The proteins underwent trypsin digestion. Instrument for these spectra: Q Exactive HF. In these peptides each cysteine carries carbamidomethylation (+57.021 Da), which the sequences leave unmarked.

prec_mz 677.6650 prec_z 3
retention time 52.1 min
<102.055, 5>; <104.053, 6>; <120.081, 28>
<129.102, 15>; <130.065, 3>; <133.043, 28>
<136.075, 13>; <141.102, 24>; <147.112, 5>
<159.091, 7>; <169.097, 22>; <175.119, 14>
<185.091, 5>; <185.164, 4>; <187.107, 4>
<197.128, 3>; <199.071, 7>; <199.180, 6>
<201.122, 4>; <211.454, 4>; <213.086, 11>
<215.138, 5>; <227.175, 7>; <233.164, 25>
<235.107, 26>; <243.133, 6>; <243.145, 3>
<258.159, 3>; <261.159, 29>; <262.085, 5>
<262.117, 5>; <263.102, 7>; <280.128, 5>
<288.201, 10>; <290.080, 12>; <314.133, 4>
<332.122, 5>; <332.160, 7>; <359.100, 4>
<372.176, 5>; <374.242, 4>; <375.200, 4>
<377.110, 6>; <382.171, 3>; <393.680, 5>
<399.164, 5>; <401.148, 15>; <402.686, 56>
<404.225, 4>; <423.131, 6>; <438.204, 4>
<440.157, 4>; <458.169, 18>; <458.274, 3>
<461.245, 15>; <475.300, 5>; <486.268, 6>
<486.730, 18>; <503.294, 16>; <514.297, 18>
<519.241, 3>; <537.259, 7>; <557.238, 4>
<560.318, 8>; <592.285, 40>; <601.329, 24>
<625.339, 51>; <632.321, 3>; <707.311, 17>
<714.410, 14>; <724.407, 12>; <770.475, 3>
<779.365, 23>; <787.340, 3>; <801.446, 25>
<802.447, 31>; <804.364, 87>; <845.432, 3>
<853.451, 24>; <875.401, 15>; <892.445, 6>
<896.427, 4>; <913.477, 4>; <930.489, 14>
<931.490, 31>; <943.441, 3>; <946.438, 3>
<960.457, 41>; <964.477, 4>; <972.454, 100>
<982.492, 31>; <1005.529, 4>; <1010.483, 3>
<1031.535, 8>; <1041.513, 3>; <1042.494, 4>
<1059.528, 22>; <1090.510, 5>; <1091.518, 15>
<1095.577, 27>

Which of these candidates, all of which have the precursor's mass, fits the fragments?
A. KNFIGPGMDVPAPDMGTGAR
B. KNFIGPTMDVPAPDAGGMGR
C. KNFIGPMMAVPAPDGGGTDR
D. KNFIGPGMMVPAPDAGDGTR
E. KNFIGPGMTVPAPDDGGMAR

The answer is A. Matched b and y ions stand at 17 for A, 4 for B, 5 for C, 5 for D and 5 for E.

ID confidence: near certain
Annotated peaks: y1 (175.119); y4 (404.225); y5 (461.245); y6 (592.285); y7 (707.311); y8 (804.364); y8++ (402.686); y9 (875.401); y9++ (438.204); y10 (972.454); y10++ (486.730); b2 (243.145); b4 (503.294); b5 (560.318); b8 (845.432); b9 (960.457); b10 (1059.528); y8-NH3 (787.340); y8-H2O++ (393.680); b4-NH3 (486.268); b10-H2O (1041.513); b10-NH3 (1042.494); a4 (475.300); a10 (1031.535); int NFI (375.200); int PGMD (401.148); M immonium (104.053); F immonium (120.081)
Probably mixed in: LFIEEVPRPQQ (2+, m/z 678.37): b2 (261.159); b3 (374.242); y5 (625.339); y6 (724.407); y7 (853.451); y8 (982.492); y9 (1095.577)